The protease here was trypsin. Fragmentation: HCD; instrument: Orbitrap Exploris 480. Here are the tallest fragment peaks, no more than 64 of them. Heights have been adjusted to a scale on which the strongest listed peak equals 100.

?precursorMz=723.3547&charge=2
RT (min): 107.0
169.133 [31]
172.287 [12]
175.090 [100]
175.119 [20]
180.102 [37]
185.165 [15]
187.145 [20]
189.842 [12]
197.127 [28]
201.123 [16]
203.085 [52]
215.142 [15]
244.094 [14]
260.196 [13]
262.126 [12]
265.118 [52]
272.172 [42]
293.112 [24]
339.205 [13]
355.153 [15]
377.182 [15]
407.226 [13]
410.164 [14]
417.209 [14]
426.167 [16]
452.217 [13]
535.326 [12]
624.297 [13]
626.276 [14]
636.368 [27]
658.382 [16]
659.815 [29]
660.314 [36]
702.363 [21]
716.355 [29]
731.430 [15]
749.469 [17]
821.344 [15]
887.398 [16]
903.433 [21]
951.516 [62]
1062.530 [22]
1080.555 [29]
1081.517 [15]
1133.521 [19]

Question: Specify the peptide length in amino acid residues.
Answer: 12 residues in total.

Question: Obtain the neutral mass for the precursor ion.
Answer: That works out to 1444.695 Da: (m/z − 1.00728) × 2.

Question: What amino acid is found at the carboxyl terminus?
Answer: Lysine, symbol K.

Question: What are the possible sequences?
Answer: AMYESDITQFLK
Estimated confidence: almost certain, 99%

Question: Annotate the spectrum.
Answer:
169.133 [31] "?"
172.287 [12] "?"
175.090 [100] "a2"
175.119 [20] "?"
180.102 [37] "?"
185.165 [15] "?"
187.145 [20] "?"
189.842 [12] "?"
197.127 [28] "?"
201.123 [16] "?"
203.085 [52] "b2"
215.142 [15] "?"
244.094 [14] "?"
260.196 [13] "y2"
262.126 [12] "?"
265.118 [52] "?"
272.172 [42] "?"
293.112 [24] "?"
339.205 [13] "?"
355.153 [15] "?"
377.182 [15] "int(TQF)"
407.226 [13] "?"
410.164 [14] "?"
417.209 [14] "?"
426.167 [16] "?"
452.217 [13] "?"
535.326 [12] "y4"
624.297 [13] "?"
626.276 [14] "?"
636.368 [27] "y5"
658.382 [16] "?"
659.815 [29] "?"
660.314 [36] "?"
702.363 [21] "?"
716.355 [29] "?"
731.430 [15] "?"
749.469 [17] "y6"
821.344 [15] "?"
887.398 [16] "?"
903.433 [21] "?"
951.516 [62] "y8"
1062.530 [22] "y9-H2O"
1080.555 [29] "y9"
1081.517 [15] "?"
1133.521 [19] "?"

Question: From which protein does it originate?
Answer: DUF3460 domain-containing protein (Rmet_6558, D3DXZ4), residues 2 to 13.